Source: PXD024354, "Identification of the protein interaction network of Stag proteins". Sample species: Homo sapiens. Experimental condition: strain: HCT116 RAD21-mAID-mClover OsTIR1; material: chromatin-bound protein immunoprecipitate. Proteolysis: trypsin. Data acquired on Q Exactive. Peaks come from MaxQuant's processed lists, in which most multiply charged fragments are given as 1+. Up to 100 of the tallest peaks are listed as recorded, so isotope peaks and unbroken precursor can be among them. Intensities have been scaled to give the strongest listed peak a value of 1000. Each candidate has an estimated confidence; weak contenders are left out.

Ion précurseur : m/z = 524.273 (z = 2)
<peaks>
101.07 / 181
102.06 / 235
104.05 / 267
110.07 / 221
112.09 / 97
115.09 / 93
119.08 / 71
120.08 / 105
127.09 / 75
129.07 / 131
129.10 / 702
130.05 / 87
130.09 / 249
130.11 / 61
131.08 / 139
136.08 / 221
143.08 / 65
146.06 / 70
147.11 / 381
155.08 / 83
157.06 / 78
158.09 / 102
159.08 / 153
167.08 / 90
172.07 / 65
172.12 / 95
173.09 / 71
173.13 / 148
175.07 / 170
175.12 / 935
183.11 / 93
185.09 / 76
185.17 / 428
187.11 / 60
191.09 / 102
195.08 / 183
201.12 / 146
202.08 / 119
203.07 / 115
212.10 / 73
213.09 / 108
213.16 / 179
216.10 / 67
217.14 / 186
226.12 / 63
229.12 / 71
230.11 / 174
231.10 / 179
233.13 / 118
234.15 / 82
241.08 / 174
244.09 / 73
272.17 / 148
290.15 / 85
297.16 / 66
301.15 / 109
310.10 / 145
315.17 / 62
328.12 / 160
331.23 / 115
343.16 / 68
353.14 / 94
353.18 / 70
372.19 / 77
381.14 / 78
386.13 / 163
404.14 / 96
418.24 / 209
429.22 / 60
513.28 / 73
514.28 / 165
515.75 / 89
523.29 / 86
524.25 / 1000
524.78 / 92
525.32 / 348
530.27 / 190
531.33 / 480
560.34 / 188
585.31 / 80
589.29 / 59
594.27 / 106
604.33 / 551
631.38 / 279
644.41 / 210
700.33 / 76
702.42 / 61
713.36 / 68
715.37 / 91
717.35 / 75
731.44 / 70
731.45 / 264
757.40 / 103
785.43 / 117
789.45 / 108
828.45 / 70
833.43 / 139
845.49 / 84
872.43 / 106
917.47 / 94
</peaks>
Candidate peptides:
* DSNSIIKDR	0.99
Molecular formula: C42H74N14O17 | Theoretical neutral mass: 1046.5356 Da | Explained intensity: 19% | Bonds covered: 7 of 8 | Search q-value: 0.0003 | Protein: Lymphoid-specific helicase (HELLS, Q9NRZ9) | Observed mass: 1046.531 Da | Order taken from the database: D1-S2
Ion assignments: y1 (175.12) | y4 (531.33) | y5 (644.41) | y3 (418.24) | a2 (175.07) | b4-H2O (386.13) | b2 (203.07) | y1-NH3 (158.09) | Imm-R-NH3 (112.09) | b4 (404.14) | y2 (290.15) | y7 (845.49) | y7-NH3 (828.45) | y6 (731.44) | internal NSI-H2O (297.16) | internal NSI (315.17)